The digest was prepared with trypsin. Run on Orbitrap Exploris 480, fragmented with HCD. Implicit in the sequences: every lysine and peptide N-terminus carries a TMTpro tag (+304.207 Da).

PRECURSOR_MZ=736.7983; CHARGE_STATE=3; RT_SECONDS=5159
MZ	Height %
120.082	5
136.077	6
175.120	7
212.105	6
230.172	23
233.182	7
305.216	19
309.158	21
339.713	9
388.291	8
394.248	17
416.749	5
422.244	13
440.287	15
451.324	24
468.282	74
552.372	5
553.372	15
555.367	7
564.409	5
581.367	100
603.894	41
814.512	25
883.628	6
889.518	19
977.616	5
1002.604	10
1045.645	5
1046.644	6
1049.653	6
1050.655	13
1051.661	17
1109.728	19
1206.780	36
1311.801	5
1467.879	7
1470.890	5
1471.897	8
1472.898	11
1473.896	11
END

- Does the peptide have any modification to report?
  No modification to report.

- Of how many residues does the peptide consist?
  Residue count: 11.

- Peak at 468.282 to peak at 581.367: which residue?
  The two peaks differ by 113.085; this matches leucine or isoleucine (L/I), residue mass 113.084.

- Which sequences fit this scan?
  YIPPNLPPEKK [almost certain, 99%]

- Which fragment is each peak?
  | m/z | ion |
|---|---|
| 136.077 | imm Y |
| 212.105 | PN internal |
| 305.216 | whole tag |
| 309.158 | PPN internal |
| 422.244 | IPPN internal |
| 440.287 | a(1) |
| 451.324 | y(1) |
| 468.282 | b(1) |
| 553.372 | a(2) |
| 555.367 | y(4)²⁺ |
| 581.367 | b(2) |
| 603.894 | y(5)²⁺ |
| 814.512 | y(9)²⁺ |
| 883.628 | y(2) |
| 889.518 | b(5) |
| 1002.604 | b(6) |
| 1109.728 | y(4) |
| 1206.780 | y(5) |

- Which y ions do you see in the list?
  y1, y2, y4, y5 and y9.

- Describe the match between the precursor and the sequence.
  Calculation gives m/z 736.7906, hence an error of +10.5 ppm.

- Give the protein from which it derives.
  Poly(ADP-ribose) glycohydrolase (Parg, O88622), residues 435 to 445.